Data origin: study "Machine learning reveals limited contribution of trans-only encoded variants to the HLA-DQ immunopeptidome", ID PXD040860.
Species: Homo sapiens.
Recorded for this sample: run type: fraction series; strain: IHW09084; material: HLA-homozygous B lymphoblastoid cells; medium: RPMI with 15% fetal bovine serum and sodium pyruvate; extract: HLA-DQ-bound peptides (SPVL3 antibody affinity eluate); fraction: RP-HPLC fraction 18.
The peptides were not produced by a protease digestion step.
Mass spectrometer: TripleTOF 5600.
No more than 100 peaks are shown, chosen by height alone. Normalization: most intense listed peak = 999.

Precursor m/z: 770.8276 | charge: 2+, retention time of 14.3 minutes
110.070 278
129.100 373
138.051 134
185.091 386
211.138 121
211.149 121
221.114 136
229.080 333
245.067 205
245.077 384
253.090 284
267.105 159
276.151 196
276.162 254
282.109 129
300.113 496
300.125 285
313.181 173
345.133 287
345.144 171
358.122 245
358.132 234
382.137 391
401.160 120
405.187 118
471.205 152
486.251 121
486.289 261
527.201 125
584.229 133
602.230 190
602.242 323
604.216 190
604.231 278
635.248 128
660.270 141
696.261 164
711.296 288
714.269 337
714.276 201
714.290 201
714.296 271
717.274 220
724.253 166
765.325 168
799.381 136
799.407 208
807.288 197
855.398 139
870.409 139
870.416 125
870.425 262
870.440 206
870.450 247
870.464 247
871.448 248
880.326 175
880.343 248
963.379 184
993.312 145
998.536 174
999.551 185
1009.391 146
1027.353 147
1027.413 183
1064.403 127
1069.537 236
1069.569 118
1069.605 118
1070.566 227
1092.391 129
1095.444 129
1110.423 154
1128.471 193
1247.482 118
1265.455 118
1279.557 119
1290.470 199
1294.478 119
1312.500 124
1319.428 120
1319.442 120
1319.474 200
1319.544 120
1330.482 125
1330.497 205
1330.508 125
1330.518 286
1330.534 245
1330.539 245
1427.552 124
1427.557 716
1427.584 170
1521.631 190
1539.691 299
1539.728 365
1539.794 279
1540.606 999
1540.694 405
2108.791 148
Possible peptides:
* IPSDTFYDHEDTT (0.90)
Modified residues: none
Molecular formula: C67H93N15O27
Calculated mass: 1539.6365 Da
Error: +2.7 ppm
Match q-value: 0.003
From protein: Dystroglycan 1 (DAG1, Q14118)
Protein positions: 518-530
Protein's organism: Homo sapiens
Observed mass: 1539.641 Da
Stretches of unproven order: S3-T5, H9-D11
Labelled peaks:
m/z 221.114: y2
m/z 602.242: y5
m/z 717.274: y6
m/z 880.326: y7
m/z 1027.413: y8
m/z 1330.508: y11
m/z 1427.557: y12
m/z 714.290: y12^2
m/z 711.296: b12^2
m/z 584.229: y5-H2O
m/z 1009.391: y8-H2O
m/z 1110.423: y9-H2O
m/z 1312.500: y11-H2O
m/z 110.070: imm H